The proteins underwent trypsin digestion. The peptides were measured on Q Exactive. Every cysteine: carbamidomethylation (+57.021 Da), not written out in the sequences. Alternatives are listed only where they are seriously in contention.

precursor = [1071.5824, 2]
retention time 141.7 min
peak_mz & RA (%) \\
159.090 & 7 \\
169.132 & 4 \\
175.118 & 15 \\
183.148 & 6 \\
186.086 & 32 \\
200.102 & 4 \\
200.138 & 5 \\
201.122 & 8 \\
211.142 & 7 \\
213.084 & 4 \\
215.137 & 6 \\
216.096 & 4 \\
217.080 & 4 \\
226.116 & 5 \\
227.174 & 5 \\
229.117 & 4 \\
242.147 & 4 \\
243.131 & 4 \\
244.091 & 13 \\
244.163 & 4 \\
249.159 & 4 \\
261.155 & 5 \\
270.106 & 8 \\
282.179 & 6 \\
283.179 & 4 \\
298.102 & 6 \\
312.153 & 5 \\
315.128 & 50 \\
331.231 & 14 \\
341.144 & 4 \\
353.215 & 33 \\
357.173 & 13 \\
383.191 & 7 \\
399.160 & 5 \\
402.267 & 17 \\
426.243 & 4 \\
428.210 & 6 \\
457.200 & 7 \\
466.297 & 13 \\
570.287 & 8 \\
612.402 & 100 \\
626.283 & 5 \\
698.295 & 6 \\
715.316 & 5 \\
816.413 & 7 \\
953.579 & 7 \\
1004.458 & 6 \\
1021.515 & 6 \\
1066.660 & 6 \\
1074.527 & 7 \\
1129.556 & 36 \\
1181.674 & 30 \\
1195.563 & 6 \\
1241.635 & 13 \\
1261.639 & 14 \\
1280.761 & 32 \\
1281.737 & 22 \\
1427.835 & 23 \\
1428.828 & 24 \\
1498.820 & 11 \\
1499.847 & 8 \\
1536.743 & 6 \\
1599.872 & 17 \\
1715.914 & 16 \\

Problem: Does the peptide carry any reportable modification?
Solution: No reportable modification.

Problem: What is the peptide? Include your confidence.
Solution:
#1 ANEIDTAFVDINNIPIAAIK, very strong, 99%

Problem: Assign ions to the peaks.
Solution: 183.148 internal IP-CO; 186.086 b2; 201.122 internal ID-CO; 211.142 internal IP; 215.137 internal EI-CO; 216.096 internal NE-CO; 217.080 internal DT; 229.117 internal ID; 243.131 internal EI; 244.091 internal NE; 282.179 internal PIA; 298.102 b3-NH3; 315.128 b3; 331.231 y3; 353.215 internal PIAA; 357.173 internal NEI; 402.267 y4; 428.210 b4; 457.200 internal DINN; 466.297 internal PIAAI; 612.402 y6; 626.283 b6-H2O; 698.295 b7-NH3; 715.316 b7; 953.579 y9; 1066.660 y10; 1181.674 y11; 1280.761 y12; 1427.835 y13; 1428.828 y13 iso1; 1599.872 y15

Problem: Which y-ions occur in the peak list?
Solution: y3, y4, y6, y9, y10, y11, y12, y13 and y15.

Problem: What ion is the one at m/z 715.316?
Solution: The peak at m/z 715.316 is b7: the first 7 residues (ANEIDTA), charge 1+.

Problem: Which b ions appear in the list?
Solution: b2, b3, b4 and b7.

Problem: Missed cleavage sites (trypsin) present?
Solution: None were missed.